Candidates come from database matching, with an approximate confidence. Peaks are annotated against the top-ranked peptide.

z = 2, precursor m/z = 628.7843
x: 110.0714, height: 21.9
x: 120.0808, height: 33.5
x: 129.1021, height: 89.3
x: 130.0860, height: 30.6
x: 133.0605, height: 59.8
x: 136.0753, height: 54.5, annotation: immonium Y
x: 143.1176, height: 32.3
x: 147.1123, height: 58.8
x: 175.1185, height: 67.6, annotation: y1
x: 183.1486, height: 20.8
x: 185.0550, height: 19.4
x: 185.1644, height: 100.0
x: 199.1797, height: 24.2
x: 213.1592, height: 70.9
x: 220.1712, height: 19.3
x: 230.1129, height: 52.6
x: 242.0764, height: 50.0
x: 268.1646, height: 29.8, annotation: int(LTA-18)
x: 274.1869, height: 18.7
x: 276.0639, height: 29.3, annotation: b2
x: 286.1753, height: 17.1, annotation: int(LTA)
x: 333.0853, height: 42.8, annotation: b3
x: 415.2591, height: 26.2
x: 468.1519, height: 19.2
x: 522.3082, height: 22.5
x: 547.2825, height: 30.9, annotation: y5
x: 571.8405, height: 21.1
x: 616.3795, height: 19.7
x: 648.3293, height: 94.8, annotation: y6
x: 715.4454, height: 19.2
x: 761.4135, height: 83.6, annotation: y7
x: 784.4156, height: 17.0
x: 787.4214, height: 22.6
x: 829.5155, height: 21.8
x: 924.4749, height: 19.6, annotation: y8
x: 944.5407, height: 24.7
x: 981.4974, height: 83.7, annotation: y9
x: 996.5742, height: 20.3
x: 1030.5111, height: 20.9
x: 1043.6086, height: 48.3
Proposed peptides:
- N(+0.98)C(+57.02)GYLTAETAR: very high, 99%
PTMs: deamidation on N1 and carbamidomethylation on C2 | Error: +3.0 ppm | Explained intensity: 36% | Cleavages seen: 6 of 10 | Observed mass: 1255.554 Da | Order taken from the database: N1-C2, A7-A10

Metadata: The sample: organism: Homo sapiens; material: ancient dental calculus; protein fraction: insoluble (GuHCl). Digestion enzyme: trypsin.